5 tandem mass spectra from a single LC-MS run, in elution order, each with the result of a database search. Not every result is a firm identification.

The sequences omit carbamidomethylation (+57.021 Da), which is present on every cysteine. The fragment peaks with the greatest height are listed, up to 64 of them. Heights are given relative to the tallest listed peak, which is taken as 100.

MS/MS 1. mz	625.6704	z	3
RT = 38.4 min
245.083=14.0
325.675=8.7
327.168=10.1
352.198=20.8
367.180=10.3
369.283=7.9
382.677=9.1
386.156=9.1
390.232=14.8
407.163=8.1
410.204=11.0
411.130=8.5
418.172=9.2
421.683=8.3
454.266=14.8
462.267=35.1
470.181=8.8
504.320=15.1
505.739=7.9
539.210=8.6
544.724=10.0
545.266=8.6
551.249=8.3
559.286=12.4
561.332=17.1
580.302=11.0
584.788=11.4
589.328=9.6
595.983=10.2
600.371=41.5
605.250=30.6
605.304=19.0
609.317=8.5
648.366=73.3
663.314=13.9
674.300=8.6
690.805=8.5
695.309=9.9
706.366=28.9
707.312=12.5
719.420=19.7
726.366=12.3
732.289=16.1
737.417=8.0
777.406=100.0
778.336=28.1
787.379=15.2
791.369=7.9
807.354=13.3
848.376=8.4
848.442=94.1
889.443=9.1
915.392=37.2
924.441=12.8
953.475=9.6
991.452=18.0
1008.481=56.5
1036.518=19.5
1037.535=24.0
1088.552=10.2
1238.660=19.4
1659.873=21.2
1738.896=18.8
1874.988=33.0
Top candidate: TLHLDGSIDSVHPIKDK [good]
Explained intensity: 17%
Bond coverage: 7 of 16
Stretches of unproven order: T1-H3, L4-D5, S7-D9, S10-V11, P13-I14, K15-K17
Annotation: {"b3": 352.198, "y3": 390.232, "y8(2+)": 462.267, "b5": 580.302, "y5": 600.371, "y6-H2O": 719.420, "y6": 737.417, "y11": 1238.660, "prec": 1874.988}
Further peaks fit a co-eluting peptide: EICAESVSSLR (2+), giving y5 561.332, y6 648.366, y7 777.406, y8 848.442

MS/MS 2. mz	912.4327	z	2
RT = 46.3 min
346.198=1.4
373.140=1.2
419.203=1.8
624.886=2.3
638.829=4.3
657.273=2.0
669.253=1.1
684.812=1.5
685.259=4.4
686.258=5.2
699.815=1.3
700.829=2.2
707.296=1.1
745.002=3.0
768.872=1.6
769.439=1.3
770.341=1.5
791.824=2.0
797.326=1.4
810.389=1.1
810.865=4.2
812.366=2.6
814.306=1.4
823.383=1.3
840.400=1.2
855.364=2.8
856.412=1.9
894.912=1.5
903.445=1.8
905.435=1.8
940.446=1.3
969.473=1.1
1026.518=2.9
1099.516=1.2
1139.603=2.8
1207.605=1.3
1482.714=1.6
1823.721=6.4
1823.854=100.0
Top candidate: SAEMEHLGIMGPMVHGK [good]
Explained intensity: 69%
Bond coverage: 7 of 16
Stretches of unproven order: S1-E3, M4-E5, M10-H15, G16-K17
Annotation: {"y12(2+)": 638.829, "b6": 685.259, "y14(2+)": 768.872, "b15(2+)": 810.865, "b8": 855.364, "y8": 856.412, "y10": 1026.518, "y11": 1139.603, "prec": 1823.854}

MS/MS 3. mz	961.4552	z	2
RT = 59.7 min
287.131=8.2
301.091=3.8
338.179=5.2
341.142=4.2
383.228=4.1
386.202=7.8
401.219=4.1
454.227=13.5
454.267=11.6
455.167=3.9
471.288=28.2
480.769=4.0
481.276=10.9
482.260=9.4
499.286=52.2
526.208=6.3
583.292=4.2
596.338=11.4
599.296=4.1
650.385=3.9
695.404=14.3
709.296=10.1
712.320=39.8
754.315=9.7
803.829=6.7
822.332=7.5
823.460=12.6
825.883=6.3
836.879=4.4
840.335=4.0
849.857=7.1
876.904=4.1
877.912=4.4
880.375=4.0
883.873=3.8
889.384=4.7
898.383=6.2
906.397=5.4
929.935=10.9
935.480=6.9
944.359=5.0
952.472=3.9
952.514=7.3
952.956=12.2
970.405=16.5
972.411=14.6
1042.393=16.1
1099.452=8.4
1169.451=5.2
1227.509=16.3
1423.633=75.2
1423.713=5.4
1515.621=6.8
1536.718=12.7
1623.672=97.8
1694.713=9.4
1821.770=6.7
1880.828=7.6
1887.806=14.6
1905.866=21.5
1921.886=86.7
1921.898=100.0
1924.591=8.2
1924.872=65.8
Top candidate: VATNLPVQEPDCLM(ox)YR [firm]
Explained intensity: 47%
Bond coverage: 8 of 15
Stretches of unproven order: V1-T3, P10-M14, Y15-R16
Annotation: {"y2": 338.179, "b4": 386.202, "internal-PVQE": 454.227, "a5": 471.288, "b5-H2O": 481.276, "b5-NH3": 482.260, "b5": 499.286, "b6": 596.338, "b7": 695.404, "y11(2+)": 712.320, "b8": 823.460, "y13(2+)": 825.883, "b9-NH3": 935.480, "b9": 952.514, "prec-NH3(2+)": 952.956, "y7": 970.405, "y8": 1099.452, "y9": 1227.509, "y11": 1423.633, "y12": 1536.718, "prec": 1921.898}

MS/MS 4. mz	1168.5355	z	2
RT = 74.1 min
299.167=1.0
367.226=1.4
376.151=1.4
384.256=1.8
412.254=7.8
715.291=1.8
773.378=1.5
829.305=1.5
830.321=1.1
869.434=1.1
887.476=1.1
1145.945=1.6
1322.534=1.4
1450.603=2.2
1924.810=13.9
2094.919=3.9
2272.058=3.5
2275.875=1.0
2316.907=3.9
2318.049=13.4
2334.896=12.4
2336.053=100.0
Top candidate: QIGIPYDVQYTDIDYM(ox)EEK [good]
Explained intensity: 76%
Bond coverage: 7 of 18
Stretches of unproven order: Q1-I2, P5-V8, Y10-I13, Y15-K19
Annotation: {"b3": 299.167, "a4": 384.256, "b4": 412.254, "y5": 715.291, "y6": 830.321, "b8-NH3": 869.434, "y10": 1322.534, "y11": 1450.603, "y15": 1924.810, "y17": 2094.919, "prec": 2336.053}

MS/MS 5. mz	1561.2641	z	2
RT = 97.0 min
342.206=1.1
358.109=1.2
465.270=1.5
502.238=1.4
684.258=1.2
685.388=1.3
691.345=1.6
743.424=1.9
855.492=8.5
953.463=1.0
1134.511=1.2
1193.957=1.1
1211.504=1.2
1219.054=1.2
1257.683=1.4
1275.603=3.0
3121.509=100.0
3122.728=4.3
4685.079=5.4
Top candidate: MVILDIGLPTGFEPENSDLEM(ox)LTNSVDR [tentative]
Annotation: {"b6": 685.388, "y6": 691.345, "b8": 855.492, "y22(2+)": 1219.054, "b12": 1257.683, "y23(2+)": 1275.603}

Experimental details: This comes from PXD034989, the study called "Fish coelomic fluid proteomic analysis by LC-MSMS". Protein cleavage by trypsin. The peptides were measured on timsTOF Pro.